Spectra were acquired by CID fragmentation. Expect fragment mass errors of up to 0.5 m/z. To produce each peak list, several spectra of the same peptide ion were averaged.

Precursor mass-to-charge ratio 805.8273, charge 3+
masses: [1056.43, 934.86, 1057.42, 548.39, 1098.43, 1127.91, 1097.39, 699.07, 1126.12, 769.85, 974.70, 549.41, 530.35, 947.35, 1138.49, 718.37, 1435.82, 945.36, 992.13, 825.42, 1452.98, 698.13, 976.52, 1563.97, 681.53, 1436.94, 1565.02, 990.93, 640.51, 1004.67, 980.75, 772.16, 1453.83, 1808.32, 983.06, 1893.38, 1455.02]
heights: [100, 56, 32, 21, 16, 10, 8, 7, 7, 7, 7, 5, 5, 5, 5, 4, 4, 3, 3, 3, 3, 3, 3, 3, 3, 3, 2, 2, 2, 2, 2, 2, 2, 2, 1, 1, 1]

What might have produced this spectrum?
1. [+304.2054]-YGRPLLGC[+57.0215]TIK[+304.2054]PK[+304.2054] (confidence 99%)

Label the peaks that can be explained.
mz,ion
530.35,y2-H2O
548.39,y2
549.41,y2 13C
681.53,b3
718.37,b10 2+
934.86,b11 2+
980.75,y3
1004.67,b6
1435.82,b10
1436.94,b10 13C